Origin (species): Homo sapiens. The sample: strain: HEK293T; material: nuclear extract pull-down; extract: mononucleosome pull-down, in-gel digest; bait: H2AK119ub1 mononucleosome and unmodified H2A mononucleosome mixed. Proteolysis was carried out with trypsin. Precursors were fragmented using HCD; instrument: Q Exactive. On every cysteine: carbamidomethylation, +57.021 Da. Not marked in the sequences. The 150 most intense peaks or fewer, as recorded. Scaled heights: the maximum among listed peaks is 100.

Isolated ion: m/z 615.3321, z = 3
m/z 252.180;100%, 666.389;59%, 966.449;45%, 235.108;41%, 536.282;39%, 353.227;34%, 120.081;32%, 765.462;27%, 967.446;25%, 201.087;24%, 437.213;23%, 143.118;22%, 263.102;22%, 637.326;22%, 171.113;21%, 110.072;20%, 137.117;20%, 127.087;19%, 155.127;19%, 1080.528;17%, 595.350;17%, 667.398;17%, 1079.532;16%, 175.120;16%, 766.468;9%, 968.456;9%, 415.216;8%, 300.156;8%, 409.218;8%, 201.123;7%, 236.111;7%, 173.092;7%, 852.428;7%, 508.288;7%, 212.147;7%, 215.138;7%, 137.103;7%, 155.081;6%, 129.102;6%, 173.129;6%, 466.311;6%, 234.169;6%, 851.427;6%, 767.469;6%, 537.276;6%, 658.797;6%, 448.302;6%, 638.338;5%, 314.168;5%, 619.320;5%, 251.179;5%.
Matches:
1. GLEHVTVDDLVAEITPK(+8.01)	0.99
Mods: a heavy SILAC label on K17
Elemental formula: C75[13C]6H134N18[15N]2O28
Backbone bonds with an ion: 14 of 16
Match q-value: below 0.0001
Peak annotations:
155.127	y1
252.180	y2
353.227	y3
466.311	y4
595.350	y5
666.389	y6
765.462	y7
171.113	b2
300.156	b3
437.213	b4
536.282	b5
637.326	b6
851.427	b8
966.449	b9
1079.532	b10
137.117	y1-H2O
234.169	y2-H2O
448.302	y4-H2O
619.320	b6-H2O
143.118	a2
409.218	a4
508.288	a5
173.092	AE-CO internal
173.129	VT-CO internal
201.087	AE internal
201.123	VT internal
215.138	IT internal
314.168	AEI internal
415.216	VTVD internal
110.072	imm(H)
667.398	y6+i
766.468	y7+i
767.469	y7+2i
967.446	b9+i
968.456	b9+2i
1080.528	b10+i